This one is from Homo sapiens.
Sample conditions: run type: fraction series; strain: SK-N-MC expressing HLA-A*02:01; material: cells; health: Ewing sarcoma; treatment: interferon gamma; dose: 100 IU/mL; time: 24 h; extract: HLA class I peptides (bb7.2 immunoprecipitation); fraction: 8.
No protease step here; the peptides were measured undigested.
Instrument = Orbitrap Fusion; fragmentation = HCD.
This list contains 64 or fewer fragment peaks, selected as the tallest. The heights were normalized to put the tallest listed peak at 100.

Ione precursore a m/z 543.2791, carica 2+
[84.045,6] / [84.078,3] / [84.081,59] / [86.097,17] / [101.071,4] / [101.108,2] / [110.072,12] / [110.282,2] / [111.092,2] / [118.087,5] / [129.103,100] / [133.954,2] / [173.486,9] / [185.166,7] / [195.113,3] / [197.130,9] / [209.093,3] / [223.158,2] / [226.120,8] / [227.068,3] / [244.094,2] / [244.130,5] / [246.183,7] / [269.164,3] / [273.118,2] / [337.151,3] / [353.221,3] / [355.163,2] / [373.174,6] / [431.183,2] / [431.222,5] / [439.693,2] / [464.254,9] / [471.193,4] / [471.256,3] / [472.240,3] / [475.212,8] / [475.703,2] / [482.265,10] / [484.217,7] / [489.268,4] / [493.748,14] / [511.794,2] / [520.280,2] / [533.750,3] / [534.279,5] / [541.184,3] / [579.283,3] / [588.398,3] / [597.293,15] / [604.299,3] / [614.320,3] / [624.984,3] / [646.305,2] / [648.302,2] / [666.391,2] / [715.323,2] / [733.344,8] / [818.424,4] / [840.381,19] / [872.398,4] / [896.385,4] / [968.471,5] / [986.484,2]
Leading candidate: (-17.03)-QLKEDQDKV 99%
Modified residues: cyclisation to pyroglutamate on the N-terminus; Molecular formula: C46H76N12O18; Precursor error: +3.3 ppm; Share of listed intensity explained: 45%; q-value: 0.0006; Protein match: Structural maintenance of chromosomes protein 1A (SMC1A, Q14683); Position in protein: 827-835; Organism: Homo sapiens; Observed mass: 1084.544 Da
Interpreted peaks: 84.081 [Imm-K-NH3]; 840.381 [b7+]; 86.097 [Imm-L/I]; 597.293 [b5+]; 482.265 [b4+]; 464.254 [b4-H2O+]; 197.130 [a2+]; 733.344 [y6+]; 246.183 [y2+]; 84.045 [a1+]; 373.174 [int. KED]; 534.279 [precursor-H2O++]; 968.471 [b8+]; 431.222 [y7++]; 118.087 [y1+]; 489.268 [y4+]; 101.071 [Imm-Q]; 604.299 [y5+]; 353.221 [b3+]; 579.283 [b5-H2O+]; 472.240 [y4-NH3+]; 471.256 [y4-H2O+]; 355.163 [int. KED-H2O]; 101.108 [Imm-K]